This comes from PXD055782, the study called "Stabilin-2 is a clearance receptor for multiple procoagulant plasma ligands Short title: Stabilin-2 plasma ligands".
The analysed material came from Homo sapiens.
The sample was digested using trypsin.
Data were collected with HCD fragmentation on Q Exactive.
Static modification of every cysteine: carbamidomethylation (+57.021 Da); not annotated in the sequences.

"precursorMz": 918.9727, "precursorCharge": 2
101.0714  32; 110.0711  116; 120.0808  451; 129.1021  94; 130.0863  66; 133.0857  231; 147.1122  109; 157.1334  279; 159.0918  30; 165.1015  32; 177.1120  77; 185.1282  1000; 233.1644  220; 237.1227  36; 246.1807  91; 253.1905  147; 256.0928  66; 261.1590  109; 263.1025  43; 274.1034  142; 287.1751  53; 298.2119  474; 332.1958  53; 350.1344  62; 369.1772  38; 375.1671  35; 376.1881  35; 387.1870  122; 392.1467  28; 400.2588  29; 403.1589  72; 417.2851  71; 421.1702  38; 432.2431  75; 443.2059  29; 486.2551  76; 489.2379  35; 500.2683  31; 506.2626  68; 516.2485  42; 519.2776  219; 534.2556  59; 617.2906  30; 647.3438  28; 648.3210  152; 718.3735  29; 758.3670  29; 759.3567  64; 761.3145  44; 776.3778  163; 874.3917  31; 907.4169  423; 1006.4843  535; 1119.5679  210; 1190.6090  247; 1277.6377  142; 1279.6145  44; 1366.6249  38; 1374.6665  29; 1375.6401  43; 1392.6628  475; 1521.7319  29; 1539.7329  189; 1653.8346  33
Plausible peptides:
1. LALFN(+0.98)SAIVMQESGEVK [almost certain]
Modifications: deamidation on N5
Elemental formula: C81H133N19O27S
Intensity explained: 81%
Bonds covered: 14 of 16
Neutral mass: 1835.931 Da
Order not fixed by the main ion series: L1-A2, G14-E15
Assigned peaks: 101.07 is immonium Q; 120.08 is immonium F; 129.10 is y1-H2O; 130.09 is y1-NH3; 147.11 is y1; 157.13 is a2; 185.13 is b2; 233.16 is internal LF-CO; 246.18 is y2; 256.09 is internal N(+0.98)SA-H2O; 261.16 is internal LF; 263.10 is internal FN(+0.98); 274.10 is internal N(+0.98)SA; 298.21 is b3; 332.20 is internal ALF; 350.13 is internal FN(+0.98)S; 376.19 is internal LFN(+0.98); 387.19 is internal N(+0.98)SAI; 421.17 is internal FN(+0.98)SA; 432.24 is y4; 519.28 is y5; 647.34 is b6; 648.32 is y6; 718.37 is b7; 758.37 is y7-H2O; 759.36 is y7-NH3; 776.38 is y7; 907.42 is y8; 1006.48 is y9; 1119.57 is y10; 1190.61 is y11; 1277.64 is y12; 1374.67 is y13-H2O; 1375.64 is y13-NH3; 1392.66 is y13; 1521.73 is y14-H2O; 1539.73 is y14